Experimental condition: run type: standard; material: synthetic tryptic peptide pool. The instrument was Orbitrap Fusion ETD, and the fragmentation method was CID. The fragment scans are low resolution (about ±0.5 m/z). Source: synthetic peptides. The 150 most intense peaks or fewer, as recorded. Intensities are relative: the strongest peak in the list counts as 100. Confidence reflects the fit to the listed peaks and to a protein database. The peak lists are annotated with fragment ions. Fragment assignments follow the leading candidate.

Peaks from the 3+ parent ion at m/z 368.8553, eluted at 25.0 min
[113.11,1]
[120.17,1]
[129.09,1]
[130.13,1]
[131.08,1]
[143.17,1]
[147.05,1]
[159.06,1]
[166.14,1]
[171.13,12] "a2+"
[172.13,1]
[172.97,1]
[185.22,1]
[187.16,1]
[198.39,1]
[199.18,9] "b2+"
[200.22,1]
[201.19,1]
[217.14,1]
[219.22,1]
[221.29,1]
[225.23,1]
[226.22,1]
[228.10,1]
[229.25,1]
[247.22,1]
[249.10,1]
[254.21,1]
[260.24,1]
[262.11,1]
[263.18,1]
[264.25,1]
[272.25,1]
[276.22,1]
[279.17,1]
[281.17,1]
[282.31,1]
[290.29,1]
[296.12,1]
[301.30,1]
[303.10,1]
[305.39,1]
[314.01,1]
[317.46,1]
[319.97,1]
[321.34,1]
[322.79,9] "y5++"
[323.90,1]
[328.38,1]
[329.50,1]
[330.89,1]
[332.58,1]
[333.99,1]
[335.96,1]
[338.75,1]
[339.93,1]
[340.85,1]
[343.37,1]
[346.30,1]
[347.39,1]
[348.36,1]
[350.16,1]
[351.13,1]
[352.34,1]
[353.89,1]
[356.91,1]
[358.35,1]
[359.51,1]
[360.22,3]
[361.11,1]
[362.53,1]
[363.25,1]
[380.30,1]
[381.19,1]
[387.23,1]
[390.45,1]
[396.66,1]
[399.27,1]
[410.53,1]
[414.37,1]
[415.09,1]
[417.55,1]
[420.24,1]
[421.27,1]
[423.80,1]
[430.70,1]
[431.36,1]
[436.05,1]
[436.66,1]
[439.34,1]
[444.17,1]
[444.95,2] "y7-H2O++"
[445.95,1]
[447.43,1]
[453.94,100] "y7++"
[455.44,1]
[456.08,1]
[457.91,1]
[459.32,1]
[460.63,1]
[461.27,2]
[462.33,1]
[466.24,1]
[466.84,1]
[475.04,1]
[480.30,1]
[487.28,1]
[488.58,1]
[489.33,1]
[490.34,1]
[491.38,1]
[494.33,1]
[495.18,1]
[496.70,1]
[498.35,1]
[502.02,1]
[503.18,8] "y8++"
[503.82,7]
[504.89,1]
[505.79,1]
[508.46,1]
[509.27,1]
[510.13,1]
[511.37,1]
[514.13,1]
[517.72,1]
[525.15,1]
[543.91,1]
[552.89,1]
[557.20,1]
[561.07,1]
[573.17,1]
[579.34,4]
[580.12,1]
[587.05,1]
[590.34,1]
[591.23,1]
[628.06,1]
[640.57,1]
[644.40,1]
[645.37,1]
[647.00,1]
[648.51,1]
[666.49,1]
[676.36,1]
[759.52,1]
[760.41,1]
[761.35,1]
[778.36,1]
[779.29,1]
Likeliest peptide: VVFDSHC(cam)LK 0.90
Calculated monoisotopic mass: 1103.5434 Da | Precursor mass error: +0.6 ppm | Intensity explained: 80% | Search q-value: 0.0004